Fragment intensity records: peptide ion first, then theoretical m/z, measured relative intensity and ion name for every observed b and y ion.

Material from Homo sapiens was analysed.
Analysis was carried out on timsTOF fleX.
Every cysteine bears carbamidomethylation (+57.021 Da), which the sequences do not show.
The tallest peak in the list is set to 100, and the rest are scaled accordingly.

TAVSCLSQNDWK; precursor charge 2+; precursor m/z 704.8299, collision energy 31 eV
  (359.1925 65.6) (b4)
  (448.2191 52.2) (y3)
  (519.2231 100.0) (b5)
  (562.2620 77.8) (y4)
  (632.3073 58.9) (b6)
  (690.3206 58.9) (y5)
  (777.3526 53.3) (y6)
  (847.3978 48.9) (b8)
  (890.4366 42.2) (y7)
  (961.4407 67.8) (b9)
  (1050.4673 38.9) (y8)
  (1076.4677 30.0) (b10)
  (1137.4994 53.3) (y9)
  (1236.5677 65.6) (y10)
  (1262.5470 23.3) (b11)

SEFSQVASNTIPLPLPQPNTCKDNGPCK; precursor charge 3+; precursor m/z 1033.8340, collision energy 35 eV
  (451.1823 33.8) (b4)
  (579.2409 45.7) (b5)
  (645.7819 16.6) (y11^2)
  (678.3093 15.9) (b6)
  (690.2875 7.9) (y6)
  (749.3464 43.7) (b7)
  (758.3376 47.7) (y13^2)
  (818.3825 42.4) (y7)
  (836.3785 21.2) (b8)
  (863.4060 51.0) (y15^2)
  (950.4214 14.6) (b9)
  (968.4744 89.4) (y17^2)
  (1025.0165 29.2) (y18^2)
  (1051.4691 27.8) (b10)
  (1075.5403 100.0) (y19^2)
  (1132.5618 43.0) (y20^2)
  (1164.5531 37.7) (b11)
  (1176.0778 60.3) (y21^2)
  (1211.5963 27.1) (y22^2)
  (1261.1305 41.1) (y23^2)
  (1261.6060 28.5) (b12)
  (1374.6899 16.6) (b13)

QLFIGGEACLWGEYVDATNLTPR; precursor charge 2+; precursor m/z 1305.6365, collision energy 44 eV
  (272.1717 63.3) (y2)
  (373.2194 43.0) (y3)
  (389.2183 91.2) (b3)
  (486.3035 73.4) (y4)
  (559.3239 36.7) (b5)
  (600.3464 100.0) (y5)
  (701.3940 11.4) (y6)
  (772.4312 39.2) (y7)
  (816.4250 44.3) (b8)
  (887.4581 24.0) (y8)
  (976.4557 50.6) (b9)
  (986.5266 70.9) (y9)
  (1089.5398 67.1) (b10)
  (1275.6190 55.7) (b11)
  (1278.6324 50.6) (y11)
  (1332.6405 50.6) (b12)
  (1335.6539 51.9) (y12)
  (1461.6831 29.1) (b13)

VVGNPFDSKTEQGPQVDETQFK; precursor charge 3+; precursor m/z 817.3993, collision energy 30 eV
  (370.2085 89.5) (b4)
  (422.2398 46.3) (y3)
  (433.7163 89.5) (y7^2)
  (523.2693 100.0) (b10^2)
  (638.8121 73.7) (y11^2)
  (729.3566 25.3) (b7)
  (767.3570 86.3) (y6)
  (817.9047 90.5) (y14^2)
  (866.4254 62.1) (y7)
  (992.4683 46.3) (y17^2)
  (1040.9948 67.4) (y18^2)
  (1098.0162 36.8) (y19^2)
  (1126.5270 68.4) (y20^2)
  (1148.5582 23.2) (y10)
  (1176.0612 63.1) (y21^2)

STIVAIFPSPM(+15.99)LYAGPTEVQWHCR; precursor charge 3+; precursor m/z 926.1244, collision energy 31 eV
  (302.1711 21.1) (b3)
  (401.2395 17.5) (b4)
  (472.2766 100.0) (b5)
  (585.3607 77.2) (b6)
  (732.4291 50.0) (b7)
  (1022.9720 50.0) (y17^2)
  (1096.5062 93.8) (y18^2)
  (1153.0482 56.2) (y19^2)
  (1188.5668 44.7) (y20^2)

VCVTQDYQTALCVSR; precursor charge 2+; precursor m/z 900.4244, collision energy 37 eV
  (260.1064 17.6) (b2)
  (359.1747 52.7) (b3)
  (361.2194 40.5) (y3)
  (460.2224 36.6) (b4)
  (521.2501 68.7) (y4)
  (588.2810 8.4) (b5)
  (634.3341 49.6) (y5)
  (703.3080 42.7) (b6)
  (705.3712 34.4) (y6)
  (806.4189 100.0) (y7)
  (866.3713 38.2) (b7)
  (934.4775 58.8) (y8)
  (994.4299 31.3) (b8)
  (1095.4775 68.7) (b9)
  (1097.5408 29.0) (y9)
  (1212.5677 45.8) (y10)
  (1279.5988 15.3) (b11)
  (1441.6740 32.1) (y12)
  (1538.6978 13.7) (b13)

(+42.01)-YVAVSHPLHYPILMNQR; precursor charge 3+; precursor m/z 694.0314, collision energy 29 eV
  (303.1775 33.3) (y2)
  (376.1867 100.0) (b3)
  (475.2551 55.1) (b4)
  (586.3057 40.1) (y9^2)
  (691.3741 6.1) (y11^2)
  (710.3746 36.7) (b12^2)
  (759.9036 37.4) (y12^2)
  (803.4196 68.7) (y13^2)
  (832.4369 59.9) (b14^2)
  (852.9538 37.4) (y14^2)

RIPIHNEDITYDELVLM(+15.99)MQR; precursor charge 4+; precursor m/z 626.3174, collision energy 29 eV
  (366.2192 100.0) (b6^2)
  (544.7960 64.5) (b9^2)
  (581.2534 41.9) (y4)
  (694.3375 50.5) (y5)
  (734.3650 61.3) (b12^2)
  (793.4059 47.3) (y6)
  (798.8863 93.6) (b13^2)
  (855.4283 73.1) (b14^2)
  (860.4737 33.3) (b7)
  (1189.6324 32.3) (b10)

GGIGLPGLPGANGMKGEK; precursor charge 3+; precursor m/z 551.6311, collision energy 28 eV
  (551.2897 76.7) (y11^2)
  (552.3140 66.4) (b7)
  (592.3123 100.0) (y5)
  (689.3690 59.5) (b16^2)
  (713.3796 38.8) (y15^2)
  (1061.5739 7.8) (b13)

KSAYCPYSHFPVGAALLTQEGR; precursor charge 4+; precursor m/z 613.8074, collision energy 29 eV
  (361.1830 83.0) (y3)
  (489.2416 100.0) (y4)
  (590.2892 72.4) (y5)
  (621.2740 45.8) (b10^2)
  (703.3734 46.8) (y6)
  (719.3347 78.7) (b12^2)
  (747.8453 66.0) (b13^2)
  (783.3639 75.5) (b14^2)
  (816.4574 27.7) (y7)
  (818.8824 45.8) (b15^2)
  (875.4245 72.4) (b16^2)
  (921.9785 87.3) (y17^2)
  (931.9666 94.7) (b17^2)
  (1241.5408 46.8) (b10)
  (1565.7206 24.5) (b14)

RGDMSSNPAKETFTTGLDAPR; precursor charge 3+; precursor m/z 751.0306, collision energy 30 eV
  (329.1568 100.0) (b3)
  (571.3198 77.3) (y5)
  (604.3013 26.7) (y11^2)
  (628.3413 41.3) (y6)
  (634.2614 38.7) (b6)
  (637.7933 61.3) (b12^2)
  (711.3275 82.7) (b13^2)
  (748.3043 56.0) (b7)
  (830.4366 61.3) (y8)
  (840.8859 69.3) (b16^2)
  (1078.5527 70.7) (y10)
  (1503.7802 12.0) (y14)

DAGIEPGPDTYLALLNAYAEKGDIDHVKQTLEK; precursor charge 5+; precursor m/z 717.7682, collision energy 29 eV
  (423.2582 25.3) (y7^2)
  (486.2195 100.0) (b5)
  (491.7876 57.9) (y8^2)
  (640.2937 38.9) (b7)
  (691.8674 63.1) (y12^2)
  (746.4407 41.1) (y6)
  (845.5091 67.4) (y7)
  (937.4863 24.2) (y16^2)
  (953.4211 31.6) (b10)
  (1030.0264 23.2) (y18^2)
  (1116.4844 35.8) (b11)
  (1300.6056 9.5) (b13)

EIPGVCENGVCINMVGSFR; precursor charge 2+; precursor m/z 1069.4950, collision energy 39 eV
  (397.2082 55.4) (b4)
  (466.2408 100.0) (y4)
  (496.2766 94.6) (b5)
  (565.3093 82.1) (y5)
  (656.3073 82.1) (b6)
  (696.3497 57.1) (y6)
  (785.3498 91.1) (b7)
  (810.3927 91.1) (y7)
  (899.3928 57.1) (b8)
  (923.4767 51.8) (y8)
  (956.4142 94.6) (b9)
  (1055.4827 94.6) (b10)
  (1083.5074 44.7) (y9)
  (1182.5758 19.6) (y10)